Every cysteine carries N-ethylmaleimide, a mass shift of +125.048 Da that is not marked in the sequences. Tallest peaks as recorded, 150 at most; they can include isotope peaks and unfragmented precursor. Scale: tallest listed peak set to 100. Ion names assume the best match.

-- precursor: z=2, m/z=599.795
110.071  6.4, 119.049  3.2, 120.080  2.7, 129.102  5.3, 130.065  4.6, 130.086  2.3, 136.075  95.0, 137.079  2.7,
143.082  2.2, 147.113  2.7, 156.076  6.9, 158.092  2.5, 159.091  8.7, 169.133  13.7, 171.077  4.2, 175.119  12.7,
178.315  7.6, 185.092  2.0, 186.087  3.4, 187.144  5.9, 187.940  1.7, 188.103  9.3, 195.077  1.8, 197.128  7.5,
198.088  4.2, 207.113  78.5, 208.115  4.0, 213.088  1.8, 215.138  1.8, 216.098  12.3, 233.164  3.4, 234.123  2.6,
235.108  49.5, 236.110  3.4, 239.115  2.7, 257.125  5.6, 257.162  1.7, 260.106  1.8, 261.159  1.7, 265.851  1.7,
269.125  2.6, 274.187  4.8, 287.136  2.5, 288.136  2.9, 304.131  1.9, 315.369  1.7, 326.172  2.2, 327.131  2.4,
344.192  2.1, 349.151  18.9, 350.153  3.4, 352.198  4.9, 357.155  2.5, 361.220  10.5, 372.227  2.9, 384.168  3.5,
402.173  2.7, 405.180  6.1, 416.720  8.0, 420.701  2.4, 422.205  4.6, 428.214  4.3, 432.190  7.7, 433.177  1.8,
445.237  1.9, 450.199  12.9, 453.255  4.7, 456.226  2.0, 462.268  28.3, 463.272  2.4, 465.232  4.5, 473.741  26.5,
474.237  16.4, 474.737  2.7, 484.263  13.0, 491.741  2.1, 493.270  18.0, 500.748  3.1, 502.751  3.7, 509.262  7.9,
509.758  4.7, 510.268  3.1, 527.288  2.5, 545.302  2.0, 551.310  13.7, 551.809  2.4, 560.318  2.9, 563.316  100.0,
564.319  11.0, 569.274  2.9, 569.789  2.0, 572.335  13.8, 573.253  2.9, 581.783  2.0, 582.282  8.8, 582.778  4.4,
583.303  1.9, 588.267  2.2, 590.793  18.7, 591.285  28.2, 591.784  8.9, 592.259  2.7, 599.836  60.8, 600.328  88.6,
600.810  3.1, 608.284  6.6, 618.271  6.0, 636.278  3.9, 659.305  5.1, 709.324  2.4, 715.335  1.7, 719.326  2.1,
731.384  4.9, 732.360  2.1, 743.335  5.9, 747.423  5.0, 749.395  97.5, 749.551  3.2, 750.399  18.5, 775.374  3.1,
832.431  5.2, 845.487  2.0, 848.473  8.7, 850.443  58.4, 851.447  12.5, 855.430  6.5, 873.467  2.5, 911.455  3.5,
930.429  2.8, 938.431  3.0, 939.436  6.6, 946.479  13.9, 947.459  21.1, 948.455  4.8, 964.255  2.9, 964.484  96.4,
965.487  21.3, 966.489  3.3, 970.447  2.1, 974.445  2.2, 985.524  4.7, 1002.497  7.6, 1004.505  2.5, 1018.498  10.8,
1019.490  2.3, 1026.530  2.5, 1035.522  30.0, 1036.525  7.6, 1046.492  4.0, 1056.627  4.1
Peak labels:
- 175.119: y1
- 274.187: y2
- 361.220: y3
- 462.268: y4
- 563.316: y5
- 749.395: y6
- 850.443: y7
- 964.484: y8
- 1035.522: y9
- 235.108: b2
- 349.151: b3
- 450.199: b4
- 636.278: b5
- 158.092: y1-NH3
- 257.162: y2-NH3
- 344.192: y3-NH3
- 445.237: y4-NH3
- 545.302: y5-H2O
- 731.384: y6-H2O
- 832.431: y7-H2O
- 416.720: y7-H2O^2
- 946.479: y8-H2O
- 947.459: y8-NH3
- 473.741: y8-H2O^2
- 474.237: y8-NH3^2
- 1018.498: y9-NH3
- 509.262: y9-H2O^2
- 432.190: b4-H2O
- 618.271: b5-H2O
- 207.113: a2
- 422.205: a4
- 608.284: a5
- 590.793: parent-H2O^2
- 591.285: parent-NH3^2
- 186.087: AN internal
- 188.103: NT-CO internal
- 198.088: NT-H2O internal
- 216.098: NT internal
- 269.125: ANT-H2O internal
- 287.136: ANT internal
- 288.136: TW internal
- 136.075: immonium Y
- 159.091: immonium W
- 137.079: immonium Y+i
- 208.115: a2+i
- 236.110: b2+i
- 350.153: b3+i
- 463.272: y4+i
- 474.737: y8-NH3^2+i
- 564.319: y5+i
- 591.784: parent-NH3^2+i
- 750.399: y6+i
- 851.447: y7+i
- 948.455: y8-NH3+i
- 965.487: y8+i
- 966.489: y8+2i
- 1036.525: y9+i
Top hit: YANTWTTSVR
Probability: 0.99
PTMs: none
Elemental formula: C53H79N15O17
Theoretical neutral mass: 1197.5778 Da
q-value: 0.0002

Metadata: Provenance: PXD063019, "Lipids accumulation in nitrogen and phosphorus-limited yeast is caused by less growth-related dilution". The study's record names Yarrowia lipolytica and Rhodotorula toruloides. Sample details: strain: IFO0880; material: cells; method: label-free data-dependent acquisition, Orbitrap Fusion Lumos. Peptides were generated by digestion with trypsin. Note that fragmentation was by HCD.